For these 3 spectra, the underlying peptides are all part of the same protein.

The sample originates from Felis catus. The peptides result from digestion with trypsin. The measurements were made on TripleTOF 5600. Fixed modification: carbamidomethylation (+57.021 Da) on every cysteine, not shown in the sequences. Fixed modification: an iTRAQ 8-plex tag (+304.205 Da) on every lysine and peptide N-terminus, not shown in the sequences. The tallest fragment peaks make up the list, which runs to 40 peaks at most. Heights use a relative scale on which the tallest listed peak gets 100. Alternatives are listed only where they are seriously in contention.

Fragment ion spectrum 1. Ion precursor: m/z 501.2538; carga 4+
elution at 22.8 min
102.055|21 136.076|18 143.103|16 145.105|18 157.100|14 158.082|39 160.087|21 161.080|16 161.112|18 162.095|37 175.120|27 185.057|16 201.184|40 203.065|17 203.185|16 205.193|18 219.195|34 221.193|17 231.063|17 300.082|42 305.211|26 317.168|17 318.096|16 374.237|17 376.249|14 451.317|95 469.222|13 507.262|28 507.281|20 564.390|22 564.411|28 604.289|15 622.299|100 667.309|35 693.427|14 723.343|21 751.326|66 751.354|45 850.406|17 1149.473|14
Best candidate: SDDEVDDSAAELK
Confidence: secure, 99%
Peak assignments:
ion	m/z
Imm-E	102.055
int DDS	318.096
y4-17^2	374.237
y1	451.317
b2	507.281
y2	564.411
b3-18	604.289
b3	622.299
b4	751.354
b5	850.406
b8-18	1149.473

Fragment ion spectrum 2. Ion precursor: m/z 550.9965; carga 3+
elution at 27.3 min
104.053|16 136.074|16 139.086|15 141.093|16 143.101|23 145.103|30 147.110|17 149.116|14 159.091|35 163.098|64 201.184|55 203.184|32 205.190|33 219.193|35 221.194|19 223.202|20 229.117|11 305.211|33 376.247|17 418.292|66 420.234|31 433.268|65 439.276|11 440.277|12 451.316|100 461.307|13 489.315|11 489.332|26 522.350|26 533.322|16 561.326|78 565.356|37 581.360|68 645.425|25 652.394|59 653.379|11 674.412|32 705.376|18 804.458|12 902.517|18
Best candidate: QQIIDAINK
Confidence: probable, 90%
Peak assignments:
ion	m/z
cleaved tag	305.211
b1	433.268
y1	451.316
b2	561.326
y2	565.356
b3	674.412
b5	902.517

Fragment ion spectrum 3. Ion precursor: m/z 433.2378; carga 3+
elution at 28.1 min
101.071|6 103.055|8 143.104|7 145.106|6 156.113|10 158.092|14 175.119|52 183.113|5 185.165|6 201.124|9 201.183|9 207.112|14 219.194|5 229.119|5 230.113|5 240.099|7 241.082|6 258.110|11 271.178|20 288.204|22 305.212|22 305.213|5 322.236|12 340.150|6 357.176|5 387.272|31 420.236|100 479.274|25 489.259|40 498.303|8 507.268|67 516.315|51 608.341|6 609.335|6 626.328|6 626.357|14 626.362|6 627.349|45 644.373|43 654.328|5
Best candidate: DSFQEVLR
Confidence: secure, 99%
Peak assignments:
ion	m/z
Imm-Q	101.071
y1-17	158.092
y1	175.119
int EV-28	201.124
int EV	229.119
int QE-28	230.113
int QE-18	240.099
int QE	258.110
y2-17	271.178
y2	288.204
cleaved tag	305.213
int QEV	357.176
y3	387.272
b1	420.236
a2	479.274
b2-18	489.259
y4-18	498.303
b2	507.268
y4	516.315
a3	626.357
y5-18	626.362
y5-17	627.349
y5	644.373
b3	654.328

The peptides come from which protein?
Collagen type VI alpha 3 chain (COL6A3, A0ABI7X184).